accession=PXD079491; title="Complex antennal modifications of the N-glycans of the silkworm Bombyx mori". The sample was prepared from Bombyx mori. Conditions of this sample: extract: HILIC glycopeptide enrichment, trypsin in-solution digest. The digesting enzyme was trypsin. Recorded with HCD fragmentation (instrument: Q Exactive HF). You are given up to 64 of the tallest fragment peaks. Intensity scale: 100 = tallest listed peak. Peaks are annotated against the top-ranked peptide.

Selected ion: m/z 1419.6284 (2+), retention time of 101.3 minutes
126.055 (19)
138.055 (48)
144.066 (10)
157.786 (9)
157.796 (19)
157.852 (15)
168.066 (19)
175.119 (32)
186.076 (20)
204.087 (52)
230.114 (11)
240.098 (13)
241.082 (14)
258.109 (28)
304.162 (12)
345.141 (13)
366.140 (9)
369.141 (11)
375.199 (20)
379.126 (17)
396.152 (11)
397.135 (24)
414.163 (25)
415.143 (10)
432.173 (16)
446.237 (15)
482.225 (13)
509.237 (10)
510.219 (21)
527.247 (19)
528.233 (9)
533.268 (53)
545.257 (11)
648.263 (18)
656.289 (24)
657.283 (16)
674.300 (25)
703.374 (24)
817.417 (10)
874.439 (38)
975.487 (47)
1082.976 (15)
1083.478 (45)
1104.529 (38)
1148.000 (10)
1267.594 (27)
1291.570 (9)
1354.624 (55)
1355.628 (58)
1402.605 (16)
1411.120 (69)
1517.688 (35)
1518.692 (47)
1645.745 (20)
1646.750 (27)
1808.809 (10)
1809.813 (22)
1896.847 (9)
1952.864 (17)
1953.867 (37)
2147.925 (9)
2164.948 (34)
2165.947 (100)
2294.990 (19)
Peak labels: 175.119 [y1], 230.114 [a2], 240.098 [b2-H2O], 241.082 [b2-NH3], 258.109 [b2], 304.162 [y2], 345.141 [b3], 375.199 [y3], 414.163 [b4-H2O], 415.143 [b4-NH3], 432.173 [b4], 446.237 [y4], 527.247 [b5-H2O], 528.233 [b5-NH3], 533.268 [y5], 545.257 [b5], 648.263 [internal PDGSYQ], 656.289 [b6-H2O], 674.300 [b6], 703.374 [y7], 817.417 [y8], 874.439 [y9], 975.487 [y10], 1082.976 [y20++], 1104.529 [y11], 1267.594 [y12], 1354.624 [y13], 1355.628 [y13 13C], 1411.120 [precursor-NH3++], 1517.688 [y14], 1518.692 [y14 13C], 1645.745 [y15], 1646.750 [y15 13C], 1808.809 [y16], 1809.813 [y16 13C], 1952.864 [y18], 1953.867 [y18 13C], 2147.925 [y20-NH3], 2164.948 [y20]
Assignment: QESSIEPDGSYQYSYETGNGISAAER [firm, 99%]
Modified residues: none; Chemical formula: C119H176N32O49; Calculated monoisotopic mass: 2837.2264 Da; Taxon: Bombyx mori; Measured neutral mass: 2837.242 Da; Residues whose order the peaks leave open: Q1-E2, P7-D8, G9-S10, G20-I21